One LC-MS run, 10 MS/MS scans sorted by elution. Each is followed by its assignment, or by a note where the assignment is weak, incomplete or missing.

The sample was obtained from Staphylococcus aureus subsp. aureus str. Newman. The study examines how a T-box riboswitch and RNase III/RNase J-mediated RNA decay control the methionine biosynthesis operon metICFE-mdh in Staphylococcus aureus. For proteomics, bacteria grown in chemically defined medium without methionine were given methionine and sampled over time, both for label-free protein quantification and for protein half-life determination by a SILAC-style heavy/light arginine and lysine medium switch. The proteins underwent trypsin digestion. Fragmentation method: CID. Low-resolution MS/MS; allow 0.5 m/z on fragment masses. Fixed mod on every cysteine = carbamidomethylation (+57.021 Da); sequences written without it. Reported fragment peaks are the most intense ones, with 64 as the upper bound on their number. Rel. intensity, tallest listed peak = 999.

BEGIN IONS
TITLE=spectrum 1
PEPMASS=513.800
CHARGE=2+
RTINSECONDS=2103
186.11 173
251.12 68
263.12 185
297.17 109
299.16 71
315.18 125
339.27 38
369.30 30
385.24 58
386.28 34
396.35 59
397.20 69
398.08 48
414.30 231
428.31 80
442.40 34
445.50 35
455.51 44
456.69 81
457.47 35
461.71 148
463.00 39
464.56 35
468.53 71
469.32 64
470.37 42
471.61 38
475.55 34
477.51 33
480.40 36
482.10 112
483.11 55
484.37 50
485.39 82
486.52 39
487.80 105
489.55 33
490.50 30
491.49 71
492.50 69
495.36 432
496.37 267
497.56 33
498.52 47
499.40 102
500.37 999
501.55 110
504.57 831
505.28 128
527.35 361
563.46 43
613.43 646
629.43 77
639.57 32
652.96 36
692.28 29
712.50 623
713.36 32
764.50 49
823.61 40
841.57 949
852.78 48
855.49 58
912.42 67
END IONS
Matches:
  GKEVIPVER (confidence 99%)
Calculated mass: 1025.5869 Da
Backbone bonds with an ion: 5 of 8
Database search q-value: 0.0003
Assigned peaks:
y4 500.37
y7 841.57
prec-H2O^2 504.57
y5 613.43
y6 712.50
b5 527.35
b4 414.30
b2 186.11
b3 315.18
y4+i 501.55
b3-H2O 297.17
a5 499.40
y8^2 485.39
b4-NH3 397.20
b4-H2O 396.35
y3-H2O 385.24
y7-H2O 823.61
y6+i 713.36

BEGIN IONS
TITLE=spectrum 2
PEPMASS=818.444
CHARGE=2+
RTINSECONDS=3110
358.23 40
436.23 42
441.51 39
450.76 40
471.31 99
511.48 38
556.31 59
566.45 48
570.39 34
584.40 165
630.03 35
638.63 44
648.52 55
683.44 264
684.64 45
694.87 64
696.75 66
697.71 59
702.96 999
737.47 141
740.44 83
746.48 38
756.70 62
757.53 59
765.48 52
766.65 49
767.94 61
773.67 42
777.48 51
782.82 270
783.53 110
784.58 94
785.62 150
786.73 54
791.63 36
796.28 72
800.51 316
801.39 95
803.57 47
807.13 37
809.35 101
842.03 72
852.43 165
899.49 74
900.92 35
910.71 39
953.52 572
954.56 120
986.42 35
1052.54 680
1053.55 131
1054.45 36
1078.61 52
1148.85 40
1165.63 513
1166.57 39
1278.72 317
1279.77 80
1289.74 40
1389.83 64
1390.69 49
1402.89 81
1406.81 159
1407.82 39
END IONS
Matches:
  TKQIIVTDSTSDLSK (confidence 99%)
Calculated mass: 1634.8727 Da
Backbone bonds with an ion: 10 of 14
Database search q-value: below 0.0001
Assigned peaks:
y10 1052.54
y9 953.52
y11 1165.63
y12 1278.72
b6 683.44
b5 584.40
y8 852.43
y13 1406.81
y7 737.47
y10+i 1053.55
y9+i 954.56
prec-H2O^2 809.35
b4 471.31
b13 1402.89
y12+i 1279.77
b8 899.49
y13-NH3 1389.83
y14^2 767.94
y13-NH3+i 1390.69
b5-H2O 566.45
b12 1289.74
b3 358.23
y11+i 1166.57
y13+i 1407.82

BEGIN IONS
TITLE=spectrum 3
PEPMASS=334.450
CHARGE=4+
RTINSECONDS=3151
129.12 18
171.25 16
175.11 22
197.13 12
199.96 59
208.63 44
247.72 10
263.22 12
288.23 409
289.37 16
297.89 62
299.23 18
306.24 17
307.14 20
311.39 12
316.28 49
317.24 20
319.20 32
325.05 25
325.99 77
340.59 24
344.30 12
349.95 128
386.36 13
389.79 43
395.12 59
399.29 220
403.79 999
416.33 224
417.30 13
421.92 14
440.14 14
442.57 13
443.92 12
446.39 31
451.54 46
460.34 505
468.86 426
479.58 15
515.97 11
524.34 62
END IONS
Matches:
  KKLSEYGLQLR (confidence 99%)
Calculated mass: 1333.7718 Da
Backbone bonds with an ion: 4 of 10
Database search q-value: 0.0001
Assigned peaks:
b7^2 403.79
b8^2 460.34
y2 288.23
y3 416.33
y3-NH3 399.29
b9^3 349.95
b9^2 524.34
y1 175.11
y3+i 417.30

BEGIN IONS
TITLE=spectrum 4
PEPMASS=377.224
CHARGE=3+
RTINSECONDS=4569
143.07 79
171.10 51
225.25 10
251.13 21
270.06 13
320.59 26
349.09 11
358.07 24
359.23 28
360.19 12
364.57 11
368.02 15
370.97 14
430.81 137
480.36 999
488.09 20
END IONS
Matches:
  GIVDLDTLKR (confidence 60%)
  anything else (confidence 40%)
Assigned peaks:
y8^2 480.36
y7^2 430.81
a2 143.07
b2 171.10
y8^3 320.59

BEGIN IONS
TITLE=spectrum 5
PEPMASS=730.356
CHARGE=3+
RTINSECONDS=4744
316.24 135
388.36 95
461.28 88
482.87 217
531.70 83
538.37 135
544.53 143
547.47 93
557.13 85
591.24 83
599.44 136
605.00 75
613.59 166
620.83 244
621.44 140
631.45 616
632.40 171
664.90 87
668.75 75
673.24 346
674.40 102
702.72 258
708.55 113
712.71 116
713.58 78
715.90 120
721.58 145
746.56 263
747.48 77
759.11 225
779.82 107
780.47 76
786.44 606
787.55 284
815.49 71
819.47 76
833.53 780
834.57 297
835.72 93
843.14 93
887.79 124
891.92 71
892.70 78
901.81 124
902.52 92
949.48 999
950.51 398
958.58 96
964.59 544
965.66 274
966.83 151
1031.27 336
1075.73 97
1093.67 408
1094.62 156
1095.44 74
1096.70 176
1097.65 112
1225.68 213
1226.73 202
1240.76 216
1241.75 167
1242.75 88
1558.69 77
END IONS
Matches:
  TREGNDLYFEMSDSGVIKK (confidence 99%)
Calculated mass: 2188.0470 Da
Backbone bonds with an ion: 10 of 18
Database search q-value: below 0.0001
Assigned peaks:
b8 949.48
y8 833.53
y6 631.45
b7 786.44
y9 964.59
y10 1093.67
b8+i 950.51
b6 673.24
y8+i 834.57
b7+i 787.55
y9+i 965.66
y7 746.56
y12^2 702.72
y11^2 620.83
y13^2 759.11
y9^2 482.87
y11 1240.76
b10 1225.68
b10+i 1226.73
b9 1096.70
y6+i 632.40
y11+i 1241.75
b10^2 613.59
y10+i 1094.62
y5 544.53
y6^2 or y9-H2O^3 316.24
y10-H2O^2 538.37
b16^2 or y16^2 901.81
b9+i 1097.65
b13^2 779.82
b6+i 674.40
y3 388.36
b15-H2O^2 843.14
y10^2 547.47
b13 1558.69
y7+i 747.48
y8-H2O 815.49

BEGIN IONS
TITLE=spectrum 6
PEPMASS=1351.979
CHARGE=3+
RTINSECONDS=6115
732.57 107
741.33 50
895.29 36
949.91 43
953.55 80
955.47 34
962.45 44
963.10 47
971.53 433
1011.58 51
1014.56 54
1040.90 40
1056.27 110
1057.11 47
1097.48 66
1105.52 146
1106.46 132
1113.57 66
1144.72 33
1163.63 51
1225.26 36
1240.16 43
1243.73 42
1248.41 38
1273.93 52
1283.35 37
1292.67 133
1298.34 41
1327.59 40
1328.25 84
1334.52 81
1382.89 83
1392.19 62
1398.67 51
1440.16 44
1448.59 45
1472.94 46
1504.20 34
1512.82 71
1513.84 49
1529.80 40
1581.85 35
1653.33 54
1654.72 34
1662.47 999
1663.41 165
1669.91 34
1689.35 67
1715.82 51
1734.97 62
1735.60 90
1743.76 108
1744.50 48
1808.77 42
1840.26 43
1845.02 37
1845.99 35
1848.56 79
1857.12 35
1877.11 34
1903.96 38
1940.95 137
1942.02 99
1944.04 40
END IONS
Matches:
  YYNKYPTTQIEASGLDVGLPEGQMGNSEVGHMNIGAGR (confidence 90%)
Calculated mass: 4052.8997 Da
Backbone bonds with an ion: 8 of 37
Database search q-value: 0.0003
Assigned peaks:
y22^2 1105.52
y19 1940.95
y21^2 1056.27
y34^2 1743.76
b5 732.57
y19+i 1942.02
y28-H2O^2 1382.89
y14 1398.67
y10 1011.58
b17 1944.04
y15 1529.80
b16 1845.02
b16+i 1845.99

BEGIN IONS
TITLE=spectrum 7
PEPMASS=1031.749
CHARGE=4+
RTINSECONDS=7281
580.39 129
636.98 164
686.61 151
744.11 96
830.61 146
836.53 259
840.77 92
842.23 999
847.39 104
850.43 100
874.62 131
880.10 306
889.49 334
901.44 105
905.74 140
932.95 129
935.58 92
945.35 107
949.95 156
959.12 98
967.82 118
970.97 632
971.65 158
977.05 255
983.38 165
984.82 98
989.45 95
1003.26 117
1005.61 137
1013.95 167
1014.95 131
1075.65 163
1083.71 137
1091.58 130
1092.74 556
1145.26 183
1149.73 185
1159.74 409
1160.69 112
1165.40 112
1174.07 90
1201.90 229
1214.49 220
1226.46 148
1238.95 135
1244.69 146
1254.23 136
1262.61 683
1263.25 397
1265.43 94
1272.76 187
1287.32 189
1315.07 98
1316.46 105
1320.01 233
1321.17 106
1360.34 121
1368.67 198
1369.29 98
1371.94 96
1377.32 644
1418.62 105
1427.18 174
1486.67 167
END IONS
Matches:
  ALFDQDDRVVLVDNPENNEYPMAINSTNKDEVFVGR (confidence 90%)
Calculated mass: 4122.9593 Da
Backbone bonds with an ion: 7 of 35
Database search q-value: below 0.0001
Assigned peaks:
y22^3 842.23
y22^2 1262.61
y24^2 1377.32
b17^2 or y17^2 970.97
y19^2 or b19^2 1092.74
b10 1159.74
y16^2 889.49
y23^3 880.10
y23^2 1320.01
b11 1272.76
y20^2 1149.73
b13 1486.67
b11^2 636.98
b12^2 686.61
b19-H2O^2 or y19-H2O^2 1083.71
b10^2 580.39
b10+i 1160.69
b13^2 744.11
y26^3 989.45
b20^2 1174.07

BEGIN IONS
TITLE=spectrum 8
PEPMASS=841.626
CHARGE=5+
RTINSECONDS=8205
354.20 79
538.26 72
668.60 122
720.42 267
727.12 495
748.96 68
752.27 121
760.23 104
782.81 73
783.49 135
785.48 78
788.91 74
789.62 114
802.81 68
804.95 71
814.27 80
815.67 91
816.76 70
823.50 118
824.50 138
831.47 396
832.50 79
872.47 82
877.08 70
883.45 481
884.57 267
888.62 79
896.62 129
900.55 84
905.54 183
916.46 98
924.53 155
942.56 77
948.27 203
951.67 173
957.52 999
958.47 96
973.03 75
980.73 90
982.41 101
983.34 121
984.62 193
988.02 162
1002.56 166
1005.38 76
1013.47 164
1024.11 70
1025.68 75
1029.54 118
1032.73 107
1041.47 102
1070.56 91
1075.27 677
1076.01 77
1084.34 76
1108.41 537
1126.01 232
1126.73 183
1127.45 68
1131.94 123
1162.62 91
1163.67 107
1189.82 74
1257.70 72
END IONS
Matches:
  HAVDFSQINILDYDDKKSYFEALGVPAGQVYPIAYEK (confidence 90%)
Calculated mass: 4203.0841 Da
Backbone bonds with an ion: 6 of 36
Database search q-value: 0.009
Assigned peaks:
b25^3 957.52
b29^3 1075.27
y7 883.45
y7+i 884.57
y6 720.42
b27^3 1013.47
y12^2 or b12-H2O^2 668.60
y8 982.41
b7 785.48

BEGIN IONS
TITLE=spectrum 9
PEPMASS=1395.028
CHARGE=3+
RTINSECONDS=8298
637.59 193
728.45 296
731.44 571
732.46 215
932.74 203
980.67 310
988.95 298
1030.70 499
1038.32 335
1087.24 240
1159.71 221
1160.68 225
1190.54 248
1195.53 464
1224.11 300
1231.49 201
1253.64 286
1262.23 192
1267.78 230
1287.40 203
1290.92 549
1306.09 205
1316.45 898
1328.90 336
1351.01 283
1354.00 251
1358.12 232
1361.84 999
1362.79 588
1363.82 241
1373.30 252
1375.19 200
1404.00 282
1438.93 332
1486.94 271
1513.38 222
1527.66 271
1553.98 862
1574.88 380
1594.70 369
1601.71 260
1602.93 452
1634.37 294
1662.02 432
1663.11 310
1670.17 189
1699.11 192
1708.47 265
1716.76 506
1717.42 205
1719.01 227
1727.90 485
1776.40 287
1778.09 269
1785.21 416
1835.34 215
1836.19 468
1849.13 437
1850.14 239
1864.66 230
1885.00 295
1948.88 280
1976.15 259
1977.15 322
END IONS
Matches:
  VTNSITHNISQNEDKISQVVQWSNVAMEIADKWQNR (confidence 90%)
Calculated mass: 4182.0553 Da
Backbone bonds with an ion: 14 of 35
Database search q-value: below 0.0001
Assigned peaks:
y11 1361.84
b14 1553.98
y11+i 1362.79
y5 731.44
y10 1290.92
y8 1030.70
y20^2 1195.53
y14 1662.02
y13 1574.88
y17^2 1038.32
b13 1438.93
y16+i 1977.15
b9 980.67
y14+i 1663.11
y16^2 988.95
b16-NH3 1778.09
y16 1976.15
y23^2 1373.30
y9 1159.71
y31^2 1835.34
y5+i 732.46

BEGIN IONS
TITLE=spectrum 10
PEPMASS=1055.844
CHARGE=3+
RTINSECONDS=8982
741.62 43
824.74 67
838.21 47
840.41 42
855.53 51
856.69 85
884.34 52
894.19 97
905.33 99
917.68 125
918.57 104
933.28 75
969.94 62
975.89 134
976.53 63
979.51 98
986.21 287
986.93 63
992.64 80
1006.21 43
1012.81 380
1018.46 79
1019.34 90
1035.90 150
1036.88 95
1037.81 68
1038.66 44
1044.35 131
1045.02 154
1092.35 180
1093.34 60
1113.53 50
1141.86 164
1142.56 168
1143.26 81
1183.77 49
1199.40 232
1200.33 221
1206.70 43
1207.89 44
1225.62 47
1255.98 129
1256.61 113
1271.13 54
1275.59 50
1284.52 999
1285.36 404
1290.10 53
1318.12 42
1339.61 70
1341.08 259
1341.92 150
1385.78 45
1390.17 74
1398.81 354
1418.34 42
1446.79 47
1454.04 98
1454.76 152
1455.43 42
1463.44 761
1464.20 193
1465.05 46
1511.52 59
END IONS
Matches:
  IQEDIGLDVLVHGEFERNDMVEFFGEK (confidence 99%)
Calculated mass: 3164.5125 Da
Backbone bonds with an ion: 10 of 26
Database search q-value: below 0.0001
Assigned peaks:
y22^2 1284.52
y16^2 986.21
y23^2 1341.08
y20^2 1199.40
y18^2 1092.35
y19^2 1141.86
y17^2 1035.90
b17^2 or y25^3 975.89
y21^2 1255.98
y15^2 917.68
y23^3 894.19
y22^3 856.69
b8 884.34
y7 855.53